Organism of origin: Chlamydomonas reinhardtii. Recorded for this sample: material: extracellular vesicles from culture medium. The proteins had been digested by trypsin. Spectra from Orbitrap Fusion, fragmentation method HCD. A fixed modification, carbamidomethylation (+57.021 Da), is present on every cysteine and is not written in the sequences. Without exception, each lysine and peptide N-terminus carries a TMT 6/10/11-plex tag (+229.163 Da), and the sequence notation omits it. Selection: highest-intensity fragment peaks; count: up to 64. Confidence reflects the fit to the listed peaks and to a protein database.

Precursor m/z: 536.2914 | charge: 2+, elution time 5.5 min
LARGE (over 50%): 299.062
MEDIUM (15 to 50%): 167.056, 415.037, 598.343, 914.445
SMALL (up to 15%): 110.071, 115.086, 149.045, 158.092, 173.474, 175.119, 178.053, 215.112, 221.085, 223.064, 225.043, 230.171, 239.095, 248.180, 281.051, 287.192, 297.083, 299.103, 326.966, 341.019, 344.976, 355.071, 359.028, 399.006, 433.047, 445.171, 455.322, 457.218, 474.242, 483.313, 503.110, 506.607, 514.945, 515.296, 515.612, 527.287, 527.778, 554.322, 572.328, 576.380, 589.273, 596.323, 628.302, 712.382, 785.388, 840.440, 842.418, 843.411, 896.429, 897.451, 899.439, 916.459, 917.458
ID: GPVDNQGR
Posterior probability: 99%
Modified residues: only the fixed ones
Formula: C41[13C]4H75N14[15N]O15
Precursor error: +1.0 ppm
Explained intensity: 19%
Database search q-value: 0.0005
Annotated peaks: y1-NH3 158.092, y1 175.119, y2-NH3 215.112, tag ion 230.171, b1 287.192, a3 455.322, y4-NH3 457.218, y4 474.242, b3 483.313, precursor-H2O^2 527.287, precursor-NH3^2 527.778, y5 589.273, b4 598.343, b5 712.382, y7 785.388, b6 840.440